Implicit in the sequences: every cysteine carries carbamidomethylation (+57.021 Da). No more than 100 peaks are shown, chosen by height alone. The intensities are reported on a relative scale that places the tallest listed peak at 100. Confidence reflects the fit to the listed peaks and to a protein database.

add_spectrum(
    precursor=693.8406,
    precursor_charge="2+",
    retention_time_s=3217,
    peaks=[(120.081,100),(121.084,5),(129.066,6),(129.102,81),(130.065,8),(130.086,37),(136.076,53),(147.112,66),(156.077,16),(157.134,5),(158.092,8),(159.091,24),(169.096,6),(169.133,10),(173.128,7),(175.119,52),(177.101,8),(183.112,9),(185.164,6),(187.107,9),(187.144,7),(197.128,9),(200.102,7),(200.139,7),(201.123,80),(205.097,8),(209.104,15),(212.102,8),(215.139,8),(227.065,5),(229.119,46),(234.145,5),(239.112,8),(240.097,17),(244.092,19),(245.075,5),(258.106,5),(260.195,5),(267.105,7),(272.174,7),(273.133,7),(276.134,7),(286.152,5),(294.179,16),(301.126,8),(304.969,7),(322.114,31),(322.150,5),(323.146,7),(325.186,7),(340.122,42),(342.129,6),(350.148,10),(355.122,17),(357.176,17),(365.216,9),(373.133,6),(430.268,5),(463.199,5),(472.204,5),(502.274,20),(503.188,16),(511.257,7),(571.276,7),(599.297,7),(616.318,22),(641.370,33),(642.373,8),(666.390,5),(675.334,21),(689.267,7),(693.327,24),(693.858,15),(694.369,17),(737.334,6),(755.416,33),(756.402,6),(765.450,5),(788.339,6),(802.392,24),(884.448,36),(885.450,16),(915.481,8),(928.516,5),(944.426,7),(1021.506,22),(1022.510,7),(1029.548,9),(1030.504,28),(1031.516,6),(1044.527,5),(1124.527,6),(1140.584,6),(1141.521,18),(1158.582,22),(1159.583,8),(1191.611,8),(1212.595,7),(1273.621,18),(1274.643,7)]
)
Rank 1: VEQDLWNHAFK
Conf.: very high
Modifications: none | Share of listed intensity explained: 44% | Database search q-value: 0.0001 | Protein: Nonsense-mediated mRNA decay factor SMG7 (Smg7, Q5RJH6) | Precursor neutral mass: 1385.667 Da | Residues whose order the peaks leave open: V1-E2
Ion assignments: imm F = 120.081 | imm F M+1 = 121.084 | y(1)-H2O = 129.102 | y(1)-NH3 = 130.086 | y(1) = 147.112 | imm W = 159.091 | a(2) = 201.123 | b(2) = 229.119 | y(2) = 294.179 | int. NHA = 323.146 | int. EQD-H2O = 355.122 | b(3) = 357.176 | y(3) = 365.216 | int. EQD = 373.133 | b(4) = 472.204 | y(4) = 502.274 | y(9)-NH3(2+) = 571.276 | y(5)-NH3 = 599.297 | y(5) = 616.318 | y(6) = 802.392 | y(7) = 915.481 | y(8) = 1030.504 | y(8) M+1 = 1031.516 | y(9)-NH3 = 1141.521 | y(9) = 1158.582 | y(9) M+1 = 1159.583

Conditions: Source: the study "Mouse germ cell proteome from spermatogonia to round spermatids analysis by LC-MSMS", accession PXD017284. Origin (species): Mus musculus. Conditions of this sample: material: male germ cells; fraction: fraction 2. The enzyme used for digestion was trypsin. Instrument: Q Exactive HF, HCD.